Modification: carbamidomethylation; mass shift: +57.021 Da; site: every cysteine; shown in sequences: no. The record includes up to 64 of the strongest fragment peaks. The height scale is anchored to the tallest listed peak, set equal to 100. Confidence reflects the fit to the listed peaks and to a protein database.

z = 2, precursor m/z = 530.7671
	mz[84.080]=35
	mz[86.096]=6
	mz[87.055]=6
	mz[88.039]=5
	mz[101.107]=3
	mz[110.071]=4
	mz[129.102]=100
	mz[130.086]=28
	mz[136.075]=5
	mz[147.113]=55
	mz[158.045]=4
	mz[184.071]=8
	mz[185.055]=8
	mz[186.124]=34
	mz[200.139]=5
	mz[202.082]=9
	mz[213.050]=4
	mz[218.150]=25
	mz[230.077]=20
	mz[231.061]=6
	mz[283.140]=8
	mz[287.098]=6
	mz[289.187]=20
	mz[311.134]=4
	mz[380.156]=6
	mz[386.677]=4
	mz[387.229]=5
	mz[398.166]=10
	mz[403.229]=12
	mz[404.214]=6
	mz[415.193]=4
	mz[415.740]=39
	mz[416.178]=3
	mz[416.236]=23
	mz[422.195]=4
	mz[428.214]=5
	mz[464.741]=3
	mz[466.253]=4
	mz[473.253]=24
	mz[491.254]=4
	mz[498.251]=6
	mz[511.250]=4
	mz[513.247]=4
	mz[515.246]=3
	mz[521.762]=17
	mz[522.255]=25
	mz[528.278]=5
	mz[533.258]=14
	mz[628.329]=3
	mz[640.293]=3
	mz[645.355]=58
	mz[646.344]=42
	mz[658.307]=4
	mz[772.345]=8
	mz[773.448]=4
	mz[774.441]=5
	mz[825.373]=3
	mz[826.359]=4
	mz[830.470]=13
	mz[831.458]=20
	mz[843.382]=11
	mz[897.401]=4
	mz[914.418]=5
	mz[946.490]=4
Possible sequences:
1. NDGKIEN(deam)AAK [90%]
Precursor mass error: -0.0 ppm | Intensity explained: 71% | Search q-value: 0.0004 | Order taken from the database: none
What each peak is: 147.11 -> y1 | 218.15 -> y2 | 289.19 -> y3 | 404.21 -> y4 | 533.26 -> y5 | 646.34 -> y6 | 774.44 -> y7 | 831.46 -> y8 | 416.24 -> y8++ | 946.49 -> y9 | 230.08 -> b2 | 287.10 -> b3 | 415.19 -> b4 | 528.28 -> b5 | 772.35 -> b7 | 386.68 -> b7++ | 843.38 -> b8 | 422.20 -> b8++ | 914.42 -> b9 | 129.10 -> y1-H2O | 130.09 -> y1-NH3 | 200.14 -> y2-H2O | 515.25 -> y5-H2O | 628.33 -> y6-H2O | 464.74 -> y9-H2O++ | 213.05 -> b2-NH3 | 398.17 -> b4-NH3 | 511.25 -> b5-NH3 | 640.29 -> b6-NH3 | 825.37 -> b8-H2O | 826.36 -> b8-NH3 | 897.40 -> b9-NH3 | 87.06 -> a1 | 202.08 -> a2 | 521.76 -> precursor-H2O++ | 522.26 -> precursor-NH3++ | 186.12 -> internal GK | 84.08 -> immonium K-NH3 | 86.10 -> immonium L/I | 88.04 -> immonium D | 101.11 -> immonium K

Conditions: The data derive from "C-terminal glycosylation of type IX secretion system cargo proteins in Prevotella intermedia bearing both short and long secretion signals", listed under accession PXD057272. This sample is of Prevotella intermedia ATCC 25611 = DSM 20706 origin. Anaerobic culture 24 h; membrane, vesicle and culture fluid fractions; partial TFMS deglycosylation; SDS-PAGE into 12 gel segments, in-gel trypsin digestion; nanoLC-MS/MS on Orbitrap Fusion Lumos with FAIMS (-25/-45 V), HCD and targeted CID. Experimental condition: strain: ATCC 25611; medium: brain-heart infusion and tryptic soy broth with hemin, vitamin K and cysteine; time: 24 h growth. Digestion of the proteins employed trypsin. The measurements were made on Orbitrap Fusion Lumos.